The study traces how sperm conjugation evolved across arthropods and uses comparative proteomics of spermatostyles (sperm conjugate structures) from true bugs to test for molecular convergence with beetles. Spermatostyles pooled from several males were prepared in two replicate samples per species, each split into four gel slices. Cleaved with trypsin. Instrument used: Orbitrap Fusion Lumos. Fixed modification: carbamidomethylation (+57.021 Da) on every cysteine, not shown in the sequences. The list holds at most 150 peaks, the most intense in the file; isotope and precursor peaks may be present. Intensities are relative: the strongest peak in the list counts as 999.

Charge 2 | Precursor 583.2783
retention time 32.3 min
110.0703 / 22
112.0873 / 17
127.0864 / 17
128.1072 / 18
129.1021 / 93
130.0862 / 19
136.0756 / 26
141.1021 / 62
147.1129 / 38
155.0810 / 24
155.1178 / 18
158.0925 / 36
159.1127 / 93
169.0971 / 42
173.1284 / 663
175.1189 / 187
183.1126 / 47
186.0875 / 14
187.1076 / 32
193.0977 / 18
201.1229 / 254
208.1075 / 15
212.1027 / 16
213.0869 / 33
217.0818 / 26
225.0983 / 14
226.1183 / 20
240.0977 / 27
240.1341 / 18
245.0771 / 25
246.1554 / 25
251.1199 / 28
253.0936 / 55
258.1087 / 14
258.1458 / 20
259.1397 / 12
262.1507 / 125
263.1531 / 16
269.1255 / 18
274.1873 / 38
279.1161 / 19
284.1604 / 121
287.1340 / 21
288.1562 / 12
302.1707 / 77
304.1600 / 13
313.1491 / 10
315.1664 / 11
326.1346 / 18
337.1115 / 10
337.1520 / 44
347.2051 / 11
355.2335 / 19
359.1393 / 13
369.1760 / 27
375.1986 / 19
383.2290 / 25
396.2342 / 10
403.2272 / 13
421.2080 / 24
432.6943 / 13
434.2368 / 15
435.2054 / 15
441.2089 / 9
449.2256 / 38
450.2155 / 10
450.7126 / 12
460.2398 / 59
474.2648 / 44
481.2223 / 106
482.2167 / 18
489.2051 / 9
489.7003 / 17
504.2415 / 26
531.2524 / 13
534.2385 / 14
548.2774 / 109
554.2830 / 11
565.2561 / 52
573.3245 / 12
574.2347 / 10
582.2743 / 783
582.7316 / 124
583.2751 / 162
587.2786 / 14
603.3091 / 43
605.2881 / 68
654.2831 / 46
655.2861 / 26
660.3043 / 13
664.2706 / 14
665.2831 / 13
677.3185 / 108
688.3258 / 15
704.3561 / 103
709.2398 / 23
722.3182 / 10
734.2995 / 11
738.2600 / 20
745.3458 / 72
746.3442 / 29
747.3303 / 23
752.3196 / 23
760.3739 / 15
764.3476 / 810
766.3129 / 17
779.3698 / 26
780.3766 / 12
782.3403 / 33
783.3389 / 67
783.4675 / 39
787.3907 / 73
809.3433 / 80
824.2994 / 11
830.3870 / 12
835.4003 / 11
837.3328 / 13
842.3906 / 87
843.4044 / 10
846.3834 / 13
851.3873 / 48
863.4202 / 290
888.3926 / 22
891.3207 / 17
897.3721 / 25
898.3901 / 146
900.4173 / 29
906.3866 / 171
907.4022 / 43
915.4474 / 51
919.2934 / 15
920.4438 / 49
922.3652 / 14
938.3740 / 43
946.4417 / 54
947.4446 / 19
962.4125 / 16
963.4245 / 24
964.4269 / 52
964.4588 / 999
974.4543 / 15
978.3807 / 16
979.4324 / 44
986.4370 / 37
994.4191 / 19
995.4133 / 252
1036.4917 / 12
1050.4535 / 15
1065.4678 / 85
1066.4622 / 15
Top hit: SVQM(ox)TEAEVR
Confidence: high, 90%
Next best: none close
Mods: oxidation on M4; Molecular formula: C46H80N14O19S; Calculated monoisotopic mass: 1164.5445 Da; Mass error: -2.1 ppm; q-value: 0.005; Measured neutral mass: 1164.542 Da
Peak assignments: 112.0873 Imm-R-NH3, 158.0925 y1-NH3, 159.1127 a2, 169.0971 b2-H2O, 175.1189 y1, 187.1076 b2, 274.1873 y2, 315.1664 b3, 403.2272 y3, 474.2648 y4, 481.2223 y8-H2O^2, 531.2524 y9-NH3^2, 583.2751 precursor^2, 603.3091 y5, 704.3561 y6, 787.3907 y7-CH4SO, 851.3873 y7, 915.4474 y8-CH4SO